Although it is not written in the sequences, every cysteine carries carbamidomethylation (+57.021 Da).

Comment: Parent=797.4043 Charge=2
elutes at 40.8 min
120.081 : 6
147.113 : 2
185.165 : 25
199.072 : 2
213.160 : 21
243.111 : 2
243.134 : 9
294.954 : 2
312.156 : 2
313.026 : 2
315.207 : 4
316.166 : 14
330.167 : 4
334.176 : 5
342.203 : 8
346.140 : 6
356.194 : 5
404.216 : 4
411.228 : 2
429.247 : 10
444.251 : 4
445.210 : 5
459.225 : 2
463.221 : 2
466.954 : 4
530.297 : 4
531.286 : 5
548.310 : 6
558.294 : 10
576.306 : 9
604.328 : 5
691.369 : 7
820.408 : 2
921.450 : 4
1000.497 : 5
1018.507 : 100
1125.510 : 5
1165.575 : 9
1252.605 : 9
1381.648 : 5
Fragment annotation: 147.11 y1; 404.22 y3; 604.33 y5; 691.37 y6; 820.41 y7; 921.45 y8; 1018.51 y9; 1165.58 y10; 1252.61 y11; 1381.65 y12; 213.16 b2; 342.20 b3; 576.31 b5; 1000.50 y9-H2O; 411.23 b4-H2O; 558.29 b5-H2O; 185.17 a2; 548.31 a5; 243.13 internal LE; 312.16 internal LES-H2O; 330.17 internal LES; 120.08 imm F
First choice: VLESFPTESSIQQ(+0.98)K
P(correct): 55%
Alternatives: VLESFPTESSIQ(+0.98)QK (45%)
The site of the modification is ambiguous.
Taxon: Homo sapiens

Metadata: The sample material stems from Homo sapiens. For digestion, trypsin was used. Acquired with HCD fragmentation.